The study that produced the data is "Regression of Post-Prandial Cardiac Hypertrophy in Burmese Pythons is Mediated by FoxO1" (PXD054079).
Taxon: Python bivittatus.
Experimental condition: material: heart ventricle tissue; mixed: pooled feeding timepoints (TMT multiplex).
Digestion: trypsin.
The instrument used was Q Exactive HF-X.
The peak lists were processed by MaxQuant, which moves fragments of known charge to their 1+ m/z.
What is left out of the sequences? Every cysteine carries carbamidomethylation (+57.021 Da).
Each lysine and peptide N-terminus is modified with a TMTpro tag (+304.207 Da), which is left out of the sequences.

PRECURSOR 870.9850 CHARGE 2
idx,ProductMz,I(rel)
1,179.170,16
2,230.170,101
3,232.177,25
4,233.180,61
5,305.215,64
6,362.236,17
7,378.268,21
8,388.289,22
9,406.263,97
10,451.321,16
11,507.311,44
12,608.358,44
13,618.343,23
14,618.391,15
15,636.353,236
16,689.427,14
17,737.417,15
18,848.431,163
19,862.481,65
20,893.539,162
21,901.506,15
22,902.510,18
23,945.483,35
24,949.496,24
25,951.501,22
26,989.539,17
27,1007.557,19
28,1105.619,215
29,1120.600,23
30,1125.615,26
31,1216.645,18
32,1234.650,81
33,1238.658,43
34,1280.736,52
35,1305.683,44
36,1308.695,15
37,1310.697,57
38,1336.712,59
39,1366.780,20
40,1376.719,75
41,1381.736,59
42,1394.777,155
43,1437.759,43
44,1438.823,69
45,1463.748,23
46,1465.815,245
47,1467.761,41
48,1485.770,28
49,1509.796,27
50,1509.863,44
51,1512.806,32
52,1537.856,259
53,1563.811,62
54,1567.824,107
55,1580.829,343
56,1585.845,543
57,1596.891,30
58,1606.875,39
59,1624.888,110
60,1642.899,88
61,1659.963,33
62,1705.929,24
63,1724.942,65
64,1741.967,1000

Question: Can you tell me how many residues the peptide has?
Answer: Residue count: 11.

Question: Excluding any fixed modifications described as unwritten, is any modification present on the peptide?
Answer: The answer is no.

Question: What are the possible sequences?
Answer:
  TTEPDKNAASV | 99%

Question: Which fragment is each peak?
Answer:
305.215: cleaved tag
378.268: a(1)
406.263: b(1)
507.311: b(2)
608.358: a(3)
618.343: b(3)-H2O
618.391: internal KNA
636.353: b(3)
689.427: internal KNAA
848.431: b(5)
893.539: y(6)
901.506: internal PDKNAA
902.510: internal PDKNAA isotope
1105.619: y(8)
1216.645: y(9)-H2O
1234.650: y(9)
1280.736: b(6)
1366.780: a(7)
1394.777: b(7)
1465.815: b(8)

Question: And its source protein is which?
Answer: Iron-sulfur cluster assembly enzyme ISCU (ISCU, A0A9F2R1R6), residues 156 to 166.

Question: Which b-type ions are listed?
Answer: b1, b2, b3, b5, b6, b7 and b8.